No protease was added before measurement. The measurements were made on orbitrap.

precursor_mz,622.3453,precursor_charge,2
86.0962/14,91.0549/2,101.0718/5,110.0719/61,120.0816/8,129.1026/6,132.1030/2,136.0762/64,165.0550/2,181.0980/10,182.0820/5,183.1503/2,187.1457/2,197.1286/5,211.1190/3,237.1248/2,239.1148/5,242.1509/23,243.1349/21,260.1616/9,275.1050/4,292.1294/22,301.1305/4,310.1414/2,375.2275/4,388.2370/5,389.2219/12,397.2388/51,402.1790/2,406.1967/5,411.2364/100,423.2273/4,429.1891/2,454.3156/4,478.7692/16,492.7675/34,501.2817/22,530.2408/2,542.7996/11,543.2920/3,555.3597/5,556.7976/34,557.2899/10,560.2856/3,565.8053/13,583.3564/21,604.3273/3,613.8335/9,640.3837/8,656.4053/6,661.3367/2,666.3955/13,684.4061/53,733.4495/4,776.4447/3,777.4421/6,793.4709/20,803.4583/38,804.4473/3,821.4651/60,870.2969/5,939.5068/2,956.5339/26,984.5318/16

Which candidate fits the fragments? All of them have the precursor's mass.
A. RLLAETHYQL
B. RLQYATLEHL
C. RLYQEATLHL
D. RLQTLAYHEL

A = RLLAETHYQL. Ion types: b and y; matched: 13 for A, 2 for B, 2 for C and 2 for D.

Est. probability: 99%
Annotation: immonium L/I 86.0962, immonium Q 101.0718, immonium H 110.0719, y1 132.1030, immonium Y 136.0762, internal TH-CO 211.1190, internal TH 239.1148, y2-H2O 242.1509, y2-NH3 243.1349, y2 260.1616, internal YQ 292.1294, internal HY 301.1305, internal THY 402.1790, y3-NH3 406.1967, b7++ 411.2364, y3 423.2273, internal HYQ 429.1891, b4 454.3156, b8++ 492.7675, internal THYQ 530.2408, a5 555.3597, b9++ 556.7976, y4 560.2856, b5 583.3564, precursor-NH3++ 613.8335, y5 661.3367, b6-H2O 666.3955, b6 684.4061, a7 793.4709, b7-H2O 803.4583, b7-NH3 804.4473, b7 821.4651, a8 956.5339, b8 984.5318